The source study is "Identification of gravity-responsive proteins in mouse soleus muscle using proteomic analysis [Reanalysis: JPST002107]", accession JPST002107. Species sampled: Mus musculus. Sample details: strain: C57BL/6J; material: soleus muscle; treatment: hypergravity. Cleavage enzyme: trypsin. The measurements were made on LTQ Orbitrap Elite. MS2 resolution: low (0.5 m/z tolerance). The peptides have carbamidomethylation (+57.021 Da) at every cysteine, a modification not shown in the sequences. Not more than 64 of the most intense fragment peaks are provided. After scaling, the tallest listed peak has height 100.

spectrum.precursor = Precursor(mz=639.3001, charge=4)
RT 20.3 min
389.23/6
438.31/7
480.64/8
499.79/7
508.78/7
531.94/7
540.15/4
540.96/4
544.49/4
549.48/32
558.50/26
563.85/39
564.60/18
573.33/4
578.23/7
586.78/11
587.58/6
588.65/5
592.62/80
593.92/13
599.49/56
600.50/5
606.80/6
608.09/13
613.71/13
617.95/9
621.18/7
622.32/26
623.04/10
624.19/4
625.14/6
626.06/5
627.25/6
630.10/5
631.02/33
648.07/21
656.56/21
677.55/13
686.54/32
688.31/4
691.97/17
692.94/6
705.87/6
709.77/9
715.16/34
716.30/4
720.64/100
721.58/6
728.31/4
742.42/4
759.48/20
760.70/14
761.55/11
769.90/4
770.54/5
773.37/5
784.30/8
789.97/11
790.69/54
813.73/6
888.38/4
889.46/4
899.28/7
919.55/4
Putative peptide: GESGNKGEP[Oxidation]GSVGAQGPP[Oxidation]GPSGEEGKR (tentative, 60%); or GESGNKGEP[Oxidation]GSVGAQGPPGP[Oxidation]SGEEGKR (speculative, 10%)
Precursor neutral mass: 2553.171 Da
Peak labels for the first candidate:
558.50	b12 2+
563.85	y11 2+
573.33	b6
586.78	b13 2+
592.62	y12 2+
599.49	y19 3+
622.32	b14 2+
656.56	y13 2+
677.55	b15-H2O 2+
686.54	b15 2+
691.97	y14 2+
715.16	b16 2+
720.64	y15 2+
759.48	b8
769.90	y16 2+